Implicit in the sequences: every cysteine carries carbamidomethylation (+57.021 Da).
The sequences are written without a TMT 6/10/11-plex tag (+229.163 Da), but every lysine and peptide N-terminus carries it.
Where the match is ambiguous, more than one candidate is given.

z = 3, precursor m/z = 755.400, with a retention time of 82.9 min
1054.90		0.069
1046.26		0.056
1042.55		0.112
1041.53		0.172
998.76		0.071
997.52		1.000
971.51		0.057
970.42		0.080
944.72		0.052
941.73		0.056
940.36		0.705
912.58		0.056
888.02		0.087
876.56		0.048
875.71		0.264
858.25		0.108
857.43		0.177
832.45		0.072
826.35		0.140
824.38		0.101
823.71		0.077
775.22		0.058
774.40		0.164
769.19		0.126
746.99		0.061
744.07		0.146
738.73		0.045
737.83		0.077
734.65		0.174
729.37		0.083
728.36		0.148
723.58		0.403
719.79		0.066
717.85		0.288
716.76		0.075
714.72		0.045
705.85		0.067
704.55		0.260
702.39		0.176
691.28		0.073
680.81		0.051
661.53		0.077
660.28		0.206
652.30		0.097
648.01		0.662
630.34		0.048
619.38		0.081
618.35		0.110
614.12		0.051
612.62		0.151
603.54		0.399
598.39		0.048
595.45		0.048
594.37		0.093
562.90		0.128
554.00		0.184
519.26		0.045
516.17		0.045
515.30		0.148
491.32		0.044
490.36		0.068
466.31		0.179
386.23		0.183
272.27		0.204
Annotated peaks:
272.27  y2 +PR
386.23  y3 +N
515.30  y4 +E
728.36  y6 +NV
857.43  y7 +E
970.42  y8 +I
1041.53  y9 +A
652.30  b4
562.90  b9++
612.62  b10++ +V
648.01  b11++ +A
704.55  b12++ +I
769.19  b13++ +E
826.35  b14++ +N
875.71  b15++ +V
940.36  b16++ +E
554.00  b9-H2O++
603.54  b10-H2O++
516.17  y4 M+1
729.37  y6 M+1
858.25  y7 M+1
971.51  y8 M+1
1042.55  y9 M+1
Best match: HGIN(+0.98)GVTQSVAIENVENPR 80% or HGINGVTQ(+0.98)SVAIENVENPR 10%
Protein's organism: Paratrimastix pyriformis

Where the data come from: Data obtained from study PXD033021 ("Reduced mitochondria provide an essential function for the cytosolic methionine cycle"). Sample source (organism): Paratrimastix pyriformis. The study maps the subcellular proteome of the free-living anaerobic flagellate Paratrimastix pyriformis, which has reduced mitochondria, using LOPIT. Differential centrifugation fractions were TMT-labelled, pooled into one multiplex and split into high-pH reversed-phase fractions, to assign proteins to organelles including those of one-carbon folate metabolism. Experimental condition: material: cells; tmt channels: differential centrifugation subcellular fractions (LOPIT). Enzyme used for proteolysis: trypsin. Fragmentation by CID; spectra measured on Orbitrap Fusion. Low-resolution MS/MS; allow 0.5 m/z on fragment masses.